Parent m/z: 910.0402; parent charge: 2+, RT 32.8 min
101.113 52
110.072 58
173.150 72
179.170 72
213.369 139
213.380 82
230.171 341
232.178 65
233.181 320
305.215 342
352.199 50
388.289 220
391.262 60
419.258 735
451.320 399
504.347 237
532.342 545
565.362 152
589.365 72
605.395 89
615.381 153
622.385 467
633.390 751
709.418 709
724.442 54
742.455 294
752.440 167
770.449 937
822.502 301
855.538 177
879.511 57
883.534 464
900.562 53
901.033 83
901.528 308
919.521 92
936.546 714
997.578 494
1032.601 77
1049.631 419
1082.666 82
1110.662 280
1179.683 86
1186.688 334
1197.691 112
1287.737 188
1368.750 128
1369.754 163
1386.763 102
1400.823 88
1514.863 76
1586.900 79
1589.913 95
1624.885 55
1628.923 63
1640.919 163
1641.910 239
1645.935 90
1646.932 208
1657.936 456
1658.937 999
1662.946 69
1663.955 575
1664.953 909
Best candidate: [TMTpro]-NLTHLNLSGNK[TMTpro]
Probability: 99%
Modified residues: a TMTpro tag on the N-terminus and a TMTpro tag on K11
Molecular formula: C67[13C]14H137N19[15N]4O23
Calculated monoisotopic mass: 1818.0609 Da
Backbone bonds with an ion: 10 of 10
Measured neutral mass: 1818.066 Da
Specificity: one end was not made by the enzyme
Residues the ladder does not order: none
Annotation: 451.320 -> y1 | 565.362 -> y2 | 622.385 -> y3 | 709.418 -> y4 | 822.502 -> y5 | 936.546 -> y6 | 1049.631 -> y7 | 1186.688 -> y8 | 1287.737 -> y9 | 1400.823 -> y10 | 419.258 -> b1 | 532.342 -> b2 | 633.390 -> b3 | 770.449 -> b4 | 883.534 -> b5 | 997.578 -> b6 | 1110.662 -> b7 | 1197.691 -> b8 | 1368.750 -> b10 | 919.521 -> y6-NH3 | 1032.601 -> y7-NH3 | 615.381 -> b3-H2O | 752.440 -> b4-H2O | 1179.683 -> b8-H2O | 391.262 -> a1 | 504.347 -> a2 | 605.395 -> a3 | 742.455 -> a4 | 855.538 -> a5 | 1082.666 -> a7 | 901.033 -> parent-H2O(2+) | 901.528 -> parent-NH3(2+) | 352.199 -> internal LTH | 110.072 -> H immonium | 305.215 -> tag ion | 1369.754 -> b10 isotope

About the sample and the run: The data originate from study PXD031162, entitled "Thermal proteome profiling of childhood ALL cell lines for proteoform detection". The analysed material came from Homo sapiens. Experimental condition: material: cells; health: childhood B cell precursor acute lymphoblastic leukemia; extract: soluble protein after heat treatment; fraction: 57. The proteins underwent trypsin digestion. Which instrument and fragmentation? Q Exactive HF and HCD.